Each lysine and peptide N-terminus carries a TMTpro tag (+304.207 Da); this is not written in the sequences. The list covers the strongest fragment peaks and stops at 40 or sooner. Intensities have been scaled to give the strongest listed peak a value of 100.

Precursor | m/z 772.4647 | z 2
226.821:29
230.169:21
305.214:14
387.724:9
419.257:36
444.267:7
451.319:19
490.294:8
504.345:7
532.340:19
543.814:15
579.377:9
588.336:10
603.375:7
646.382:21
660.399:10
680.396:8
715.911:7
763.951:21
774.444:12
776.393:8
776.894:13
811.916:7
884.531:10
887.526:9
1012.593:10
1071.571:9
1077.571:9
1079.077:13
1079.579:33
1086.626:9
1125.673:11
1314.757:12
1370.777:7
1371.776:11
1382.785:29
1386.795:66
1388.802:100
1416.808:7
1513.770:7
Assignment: NLQNLQAVLAR
Estimated probability: 99%
Alternative assignments: none in contention
PTMs: only the fixed ones | Elemental formula: C61[13C]7H119N19[15N]2O19 | Error: -1.2 ppm | Share of listed intensity explained: 25% | Cleavages seen: 6 of 10 | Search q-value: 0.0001 | Measured neutral mass: 1542.915 Da | Order not shown by the fragments: Q6-A7, V8-R11
Peak assignments: 305.21 is cleaved tag | 419.26 is b_1 | 504.35 is a_2 | 532.34 is b_2 | 660.40 is b_3 | 763.95 is parent-NH3^2+ | 774.44 is b_4 | 884.53 is y_8 | 887.53 is b_5 | 1012.59 is y_9 | 1086.63 is b_7 | 1125.67 is y_10

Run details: The digest was prepared with trypsin. The data come from Orbitrap Fusion Lumos.